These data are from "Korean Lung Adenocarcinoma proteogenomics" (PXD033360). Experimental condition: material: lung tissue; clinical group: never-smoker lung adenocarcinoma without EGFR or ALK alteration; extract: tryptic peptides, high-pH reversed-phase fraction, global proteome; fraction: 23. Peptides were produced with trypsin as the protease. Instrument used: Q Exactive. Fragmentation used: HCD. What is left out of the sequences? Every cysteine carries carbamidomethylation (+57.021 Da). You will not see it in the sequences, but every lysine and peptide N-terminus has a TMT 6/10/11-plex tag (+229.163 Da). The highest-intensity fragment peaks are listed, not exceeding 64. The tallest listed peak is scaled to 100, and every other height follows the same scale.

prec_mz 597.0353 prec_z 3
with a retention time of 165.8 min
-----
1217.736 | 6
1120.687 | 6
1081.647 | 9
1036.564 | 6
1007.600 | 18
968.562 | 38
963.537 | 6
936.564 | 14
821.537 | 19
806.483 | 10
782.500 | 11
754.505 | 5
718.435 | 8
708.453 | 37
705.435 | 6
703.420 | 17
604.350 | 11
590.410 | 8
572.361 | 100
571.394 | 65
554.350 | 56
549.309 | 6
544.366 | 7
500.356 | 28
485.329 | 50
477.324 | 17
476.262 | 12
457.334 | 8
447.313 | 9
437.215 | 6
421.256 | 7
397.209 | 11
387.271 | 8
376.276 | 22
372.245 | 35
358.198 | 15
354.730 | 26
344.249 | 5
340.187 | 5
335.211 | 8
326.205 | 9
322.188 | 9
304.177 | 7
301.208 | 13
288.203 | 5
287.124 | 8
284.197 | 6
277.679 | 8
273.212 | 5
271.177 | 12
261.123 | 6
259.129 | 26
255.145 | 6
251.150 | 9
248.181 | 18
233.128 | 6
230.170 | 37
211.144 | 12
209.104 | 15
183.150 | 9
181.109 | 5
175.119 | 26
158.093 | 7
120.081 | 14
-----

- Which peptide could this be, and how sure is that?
  AALSPLADLHALVLR
Match confidence: 99%
Other contenders: n/a

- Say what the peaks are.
  y1-NH3 158.093
y1 175.119
HA-CO internal 181.109
PL-CO internal 183.150
HA internal 209.104
PL internal 211.144
cleaved tag 230.170
LH internal 251.150
y2-NH3 271.177
a1 273.212
ALV internal 284.197
y2 288.203
b1 301.208
LHA internal 322.188
a2 344.249
y6^2 354.730
b2 372.245
y3 387.271
PLAD internal 397.209
HALV internal 421.256
ADLH internal 437.215
a3 457.334
b3 485.329
y4 500.356
a4 544.366
b4-H2O 554.350
y5 571.394
b4 572.361
y6 708.453
a6 754.505
b6 782.500
y7 821.537
y8 936.564
b8 968.562
y9 1007.600
b9 1081.647
y10 1120.687
y11 1217.736

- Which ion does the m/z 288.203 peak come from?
  At m/z 288.203 the ion is y2, which denotes the last 2 residues (LR), charge 1+.